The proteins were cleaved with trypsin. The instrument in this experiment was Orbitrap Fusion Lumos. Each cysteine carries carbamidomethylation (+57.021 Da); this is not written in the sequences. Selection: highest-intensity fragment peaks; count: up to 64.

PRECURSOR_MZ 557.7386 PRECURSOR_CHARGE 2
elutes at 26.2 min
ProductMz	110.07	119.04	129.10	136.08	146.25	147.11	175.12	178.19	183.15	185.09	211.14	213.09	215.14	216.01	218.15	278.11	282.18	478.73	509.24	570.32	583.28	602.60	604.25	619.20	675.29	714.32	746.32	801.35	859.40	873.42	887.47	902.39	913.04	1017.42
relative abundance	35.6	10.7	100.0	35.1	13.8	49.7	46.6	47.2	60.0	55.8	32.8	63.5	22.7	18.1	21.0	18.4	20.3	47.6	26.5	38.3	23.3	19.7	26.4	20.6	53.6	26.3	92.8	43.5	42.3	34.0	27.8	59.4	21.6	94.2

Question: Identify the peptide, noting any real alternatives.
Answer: PDTSMDSYAK - confident, 99%

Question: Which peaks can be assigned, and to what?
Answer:
| m/z | ion |
|---|---|
| 147.11 | y1 |
| 218.15 | y2 |
| 583.28 | y5 |
| 714.32 | y6 |
| 801.35 | y7 |
| 902.39 | y8 |
| 1017.42 | y9 |
| 213.09 | b2 |
| 129.10 | y1-H2O |
| 185.09 | a2 |
| 136.08 | imm(Y) |